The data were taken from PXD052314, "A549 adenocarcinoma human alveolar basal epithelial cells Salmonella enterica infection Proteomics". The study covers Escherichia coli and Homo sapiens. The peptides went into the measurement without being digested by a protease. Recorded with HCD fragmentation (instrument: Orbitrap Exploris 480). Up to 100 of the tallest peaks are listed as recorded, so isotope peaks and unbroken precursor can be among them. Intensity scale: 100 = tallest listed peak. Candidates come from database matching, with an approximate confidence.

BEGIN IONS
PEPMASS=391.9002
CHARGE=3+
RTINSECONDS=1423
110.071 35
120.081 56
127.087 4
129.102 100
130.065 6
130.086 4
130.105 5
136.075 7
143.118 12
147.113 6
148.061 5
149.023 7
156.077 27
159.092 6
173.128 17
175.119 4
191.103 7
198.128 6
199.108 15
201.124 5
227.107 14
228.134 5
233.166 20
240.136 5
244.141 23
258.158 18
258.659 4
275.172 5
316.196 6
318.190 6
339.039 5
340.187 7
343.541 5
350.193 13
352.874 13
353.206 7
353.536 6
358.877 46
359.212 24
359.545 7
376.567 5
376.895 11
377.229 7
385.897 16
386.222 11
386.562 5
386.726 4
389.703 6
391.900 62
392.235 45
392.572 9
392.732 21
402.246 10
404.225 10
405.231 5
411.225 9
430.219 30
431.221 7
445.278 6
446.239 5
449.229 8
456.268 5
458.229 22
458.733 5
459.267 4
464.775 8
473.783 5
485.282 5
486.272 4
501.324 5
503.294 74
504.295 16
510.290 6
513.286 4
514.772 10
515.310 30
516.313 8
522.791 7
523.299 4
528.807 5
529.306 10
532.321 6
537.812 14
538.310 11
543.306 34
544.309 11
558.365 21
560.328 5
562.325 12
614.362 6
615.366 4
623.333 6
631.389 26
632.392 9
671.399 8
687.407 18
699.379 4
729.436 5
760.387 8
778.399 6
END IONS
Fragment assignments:
159.092: immonium W
228.134: y2-H2O
244.141: b2
316.196: y5++
385.897: precursor-H2O+++
386.222: precursor-NH3+++
391.900: precursor+++
392.235: precursor+++ isotope
392.572: precursor+++ 2nd isotope
402.246: y3
430.219: b3
431.221: b3 isotope
456.268: b7-NH3++
464.775: b7++
485.282: y4-H2O
486.272: y4-NH3
503.294: y4
504.295: y4 isotope
515.310: a4
516.313: a4 isotope
528.807: b8++
543.306: b4
544.309: b4 isotope
614.362: y5-NH3
615.366: y5-NH3 isotope
631.389: y5
632.392: y5 isotope
671.399: b5
Proposed sequence: SRWLKTRQV (confidence 99%)
Molecular formula: C52H88N18O13; Mass error: +0.8 ppm; Backbone bonds with an ion: 7 of 8; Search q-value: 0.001; Protein match: E3 ubiquitin-protein ligase RBX1 (RBX1, P62877); Position in protein: 85-93; Species: Homo sapiens; Residues whose order the peaks leave open: S1-R2